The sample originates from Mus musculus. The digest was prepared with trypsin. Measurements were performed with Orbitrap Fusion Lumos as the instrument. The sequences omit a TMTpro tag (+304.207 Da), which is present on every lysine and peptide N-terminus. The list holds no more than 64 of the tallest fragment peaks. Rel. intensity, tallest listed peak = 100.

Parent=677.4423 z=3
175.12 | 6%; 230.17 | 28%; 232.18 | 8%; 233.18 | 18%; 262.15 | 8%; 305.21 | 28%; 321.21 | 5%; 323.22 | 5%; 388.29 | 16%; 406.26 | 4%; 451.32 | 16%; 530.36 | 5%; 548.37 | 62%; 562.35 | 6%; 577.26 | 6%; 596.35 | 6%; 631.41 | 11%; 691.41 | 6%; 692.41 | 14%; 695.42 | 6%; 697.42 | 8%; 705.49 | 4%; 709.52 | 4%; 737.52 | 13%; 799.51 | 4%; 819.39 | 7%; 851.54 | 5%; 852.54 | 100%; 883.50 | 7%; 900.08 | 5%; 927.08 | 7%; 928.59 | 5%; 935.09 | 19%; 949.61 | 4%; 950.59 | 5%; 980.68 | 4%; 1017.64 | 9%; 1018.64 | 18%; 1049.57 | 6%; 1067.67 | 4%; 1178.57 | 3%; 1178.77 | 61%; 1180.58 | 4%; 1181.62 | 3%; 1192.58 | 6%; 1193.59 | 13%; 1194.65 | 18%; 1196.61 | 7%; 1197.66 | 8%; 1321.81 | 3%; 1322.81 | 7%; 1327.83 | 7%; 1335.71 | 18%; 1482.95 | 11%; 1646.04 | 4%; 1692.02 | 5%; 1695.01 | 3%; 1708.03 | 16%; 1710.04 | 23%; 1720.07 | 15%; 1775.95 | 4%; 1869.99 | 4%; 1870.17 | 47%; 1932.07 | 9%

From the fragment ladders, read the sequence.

For the precursor at m/z 677.4423 in charge state 3+, the neutral mass is 2029.305 Da.

Series: y; read from: C-terminus; start: water plus a proton (19.018):
y1 451.32: +432.30 = K(+304.21)
y2 548.37: +97.05 = P
y3 980.68: +432.31 = K(+304.21)
y5 1178.77: +198.09 = maybe P + T; order not shown
Subtracting the last y ion from MH+: 851.54 = maybe D + K(+304.21), after taking off the terminal +304.21; order not shown

b fragments, read from the N-terminus, starting with one proton (1.007):
b1 737.52: +736.51 = K(+304.21) with the terminal +304.21
b2 852.54: +115.02 = D
b(n) 1482.95: +630.41 = a stretch of undetermined residues
Spacing between the final b ion and MH+ minus water: 529.35 = maybe K(+304.21) + P; order not shown

These steps get as far as KD<198.09>KPK, leaving the gaps open.

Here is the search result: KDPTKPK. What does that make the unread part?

PT accounts for the 198.09 gap (calc. 198.100).
Its calculated mass is 2029.304 Da, and the precursor gives 2029.305.

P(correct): 0.99
Assigned peaks: 451.32 = y1+ | 548.37 = y2+ | 980.68 = y3+ | 1178.77 = y5+ | 737.52 = b1+ | 852.54 = b2+ | 1482.95 = b5+ | 530.36 = y2-H2O+ | 709.52 = a1+ | 631.41 = internal-PTK | 305.21 = intact tag